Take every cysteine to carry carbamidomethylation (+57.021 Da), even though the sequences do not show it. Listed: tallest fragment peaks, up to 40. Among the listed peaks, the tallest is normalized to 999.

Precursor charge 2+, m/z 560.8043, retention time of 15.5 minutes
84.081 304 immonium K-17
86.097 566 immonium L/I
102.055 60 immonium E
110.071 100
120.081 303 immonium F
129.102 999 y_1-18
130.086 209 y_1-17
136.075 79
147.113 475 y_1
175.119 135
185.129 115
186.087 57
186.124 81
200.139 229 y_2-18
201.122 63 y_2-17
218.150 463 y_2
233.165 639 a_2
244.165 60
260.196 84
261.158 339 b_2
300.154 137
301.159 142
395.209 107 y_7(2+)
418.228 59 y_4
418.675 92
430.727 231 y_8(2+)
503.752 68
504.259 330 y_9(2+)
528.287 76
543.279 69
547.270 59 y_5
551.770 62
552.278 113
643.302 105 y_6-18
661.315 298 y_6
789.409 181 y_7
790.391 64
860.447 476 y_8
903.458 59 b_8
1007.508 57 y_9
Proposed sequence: LFAKNEAEAK [firm, 99%]
Theoretical neutral mass: 1119.5924 Da | Precursor mass error: +1.4 ppm | Bonds covered: 8 of 9 | Precursor neutral mass: 1119.594 Da | Stretches of unproven order: A7-E8

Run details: The sample was digested using trypsin.